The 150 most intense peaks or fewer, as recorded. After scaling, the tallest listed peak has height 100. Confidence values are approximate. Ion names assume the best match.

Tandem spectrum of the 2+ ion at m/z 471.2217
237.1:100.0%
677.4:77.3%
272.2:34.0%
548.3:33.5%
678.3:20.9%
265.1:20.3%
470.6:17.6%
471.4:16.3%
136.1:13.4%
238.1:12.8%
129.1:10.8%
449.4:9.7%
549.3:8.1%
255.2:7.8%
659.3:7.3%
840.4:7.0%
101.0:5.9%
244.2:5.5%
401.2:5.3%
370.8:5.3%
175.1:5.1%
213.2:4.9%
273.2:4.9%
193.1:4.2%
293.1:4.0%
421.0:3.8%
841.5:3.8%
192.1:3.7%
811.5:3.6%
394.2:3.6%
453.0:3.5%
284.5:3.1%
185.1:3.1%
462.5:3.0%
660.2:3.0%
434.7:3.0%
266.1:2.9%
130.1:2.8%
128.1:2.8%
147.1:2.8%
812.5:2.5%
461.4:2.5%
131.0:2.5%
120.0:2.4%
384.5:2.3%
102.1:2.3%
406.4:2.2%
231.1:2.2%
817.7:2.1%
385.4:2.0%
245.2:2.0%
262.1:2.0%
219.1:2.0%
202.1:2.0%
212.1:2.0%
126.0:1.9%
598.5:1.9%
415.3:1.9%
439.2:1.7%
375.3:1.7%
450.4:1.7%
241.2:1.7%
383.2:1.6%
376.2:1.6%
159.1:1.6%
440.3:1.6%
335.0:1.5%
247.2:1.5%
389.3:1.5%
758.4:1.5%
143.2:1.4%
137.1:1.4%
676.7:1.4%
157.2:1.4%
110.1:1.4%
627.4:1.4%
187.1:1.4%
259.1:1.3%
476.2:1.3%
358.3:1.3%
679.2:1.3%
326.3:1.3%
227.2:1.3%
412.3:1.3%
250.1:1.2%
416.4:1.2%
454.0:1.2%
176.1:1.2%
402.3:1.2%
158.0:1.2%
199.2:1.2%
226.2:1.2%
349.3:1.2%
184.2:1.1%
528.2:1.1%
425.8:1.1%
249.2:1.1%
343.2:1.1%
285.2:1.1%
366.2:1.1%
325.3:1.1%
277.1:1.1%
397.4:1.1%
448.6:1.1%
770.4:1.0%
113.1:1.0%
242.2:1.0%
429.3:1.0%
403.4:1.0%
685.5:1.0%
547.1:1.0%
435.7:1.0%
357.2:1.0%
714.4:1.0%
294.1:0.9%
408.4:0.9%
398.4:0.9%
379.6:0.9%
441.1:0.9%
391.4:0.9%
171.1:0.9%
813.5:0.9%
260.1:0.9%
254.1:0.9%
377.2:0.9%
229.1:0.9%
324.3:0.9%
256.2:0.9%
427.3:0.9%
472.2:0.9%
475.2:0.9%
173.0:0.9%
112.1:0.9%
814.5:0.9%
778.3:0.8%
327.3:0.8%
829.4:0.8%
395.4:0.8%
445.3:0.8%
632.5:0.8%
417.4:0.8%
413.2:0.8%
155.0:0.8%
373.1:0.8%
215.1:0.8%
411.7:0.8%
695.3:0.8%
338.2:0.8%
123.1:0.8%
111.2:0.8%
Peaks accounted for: 120.0 -> immonium F; 136.1 -> immonium Y; 175.1 -> y1; 237.1 -> a2; 255.2 -> y2-17; 265.1 -> b2; 272.2 -> y2; 394.2 -> b3; 395.4 -> b3 M+1; 401.2 -> y3; 402.3 -> y3 M+1; 548.3 -> y4; 549.3 -> y4 M+1; 659.3 -> y5-18; 677.4 -> y5; 678.3 -> y5 M+1; 840.4 -> y6; 841.5 -> y6 M+1
Likeliest peptide: TYEFEPR (confident)
Theoretical neutral mass: 940.4290 Da
Backbone bonds with an ion: 6 of 6
From protein: YbbR family protein (Ccel_1202, B8I0I4)
Position in protein: 313-319
Stretches of unproven order: none

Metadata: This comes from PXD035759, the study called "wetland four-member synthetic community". The sample: organism: Ruminiclostridium cellulolyticum + Desulfovibrio vulgaris + Methanospirillum hungatei + Methanosaeta concilii; strain: H10 + Hildenborough + JF-1 + GP6; material: cells (quad-culture cell pellet); medium: modified VM medium with 10 g/L cellulose. Proteins were cut into peptides with trypsin. Spectra were recorded on LTQ Orbitrap Elite using HCD fragmentation. Low-resolution MS/MS; allow 0.5 m/z on fragment masses.